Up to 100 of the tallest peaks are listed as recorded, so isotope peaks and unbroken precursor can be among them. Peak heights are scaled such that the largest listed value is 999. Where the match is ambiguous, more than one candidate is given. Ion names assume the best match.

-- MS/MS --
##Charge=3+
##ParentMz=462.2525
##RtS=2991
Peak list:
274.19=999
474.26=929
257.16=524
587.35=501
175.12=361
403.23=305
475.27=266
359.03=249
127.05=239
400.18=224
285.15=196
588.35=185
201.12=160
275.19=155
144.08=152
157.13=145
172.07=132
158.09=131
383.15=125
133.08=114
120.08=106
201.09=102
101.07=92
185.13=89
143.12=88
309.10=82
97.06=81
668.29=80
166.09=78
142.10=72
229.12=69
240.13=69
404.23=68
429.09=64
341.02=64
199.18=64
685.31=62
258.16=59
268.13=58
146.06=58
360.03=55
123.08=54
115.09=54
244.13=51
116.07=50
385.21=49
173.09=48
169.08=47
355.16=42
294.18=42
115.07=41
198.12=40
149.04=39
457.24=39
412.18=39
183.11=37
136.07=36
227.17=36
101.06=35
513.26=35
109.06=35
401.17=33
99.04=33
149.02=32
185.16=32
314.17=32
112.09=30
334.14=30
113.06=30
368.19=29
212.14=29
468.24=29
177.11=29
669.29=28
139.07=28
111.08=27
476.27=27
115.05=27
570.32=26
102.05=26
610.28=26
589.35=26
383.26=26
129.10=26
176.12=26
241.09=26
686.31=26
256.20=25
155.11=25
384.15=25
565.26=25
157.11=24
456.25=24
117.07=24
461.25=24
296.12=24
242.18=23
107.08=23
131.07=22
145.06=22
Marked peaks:
ion	m/z
y1 +R	175.12
y2 +V	274.19
y3 +E	403.23
y4 +A	474.26
y5 +I	587.35
y5(2+)	294.18
b1 +(cam)-N	172.07
b2 +L	285.15
b3 +D	400.18
b4 +L	513.26
b6 +DG	685.31
y1-H2O	157.11
y1-NH3	158.09
y3-H2O	385.21
y4-NH3	457.24
y5-NH3	570.32
b2-NH3	268.13
b3-NH3	383.15
b5-H2O	610.28
b6-NH3	668.29
a1	144.08
a2	257.16
precursor-H2O(3+)	456.25
internal-IA-CO	157.13
internal-AE-CO	173.09
internal-IA	185.13
internal-II-CO	199.18
internal-AE	201.09
internal-LD-CO	201.12
internal-II	227.17
internal-LD	229.12
internal-IAE	314.17
immonium E	102.05
immonium R-NH3	112.09
y1 isotope	176.12
a2 isotope	258.16
y2 isotope	275.19
b3-NH3 isotope	384.15
y3 isotope	404.23
y4 isotope	475.27
y4 2nd isotope	476.27
y5 isotope	588.35
y5 2nd isotope	589.35
b6-NH3 isotope	669.29
b6 isotope	686.31
Peptide matches:
* (cam)-NLDLDGIIAEVR | 0.85
Mods: carbamidomethylation on the N-terminus | Molecular formula: C59H101N17O21 | Calculated monoisotopic mass: 1383.7358 Da | Explained intensity: 71% | Backbone bonds with an ion: 10 of 11 | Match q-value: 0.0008 | Precursor neutral mass: 1383.736 Da

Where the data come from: The sample: genotype: wild type. Enzyme used for proteolysis: trypsin. The peptide ions were fragmented by HCD.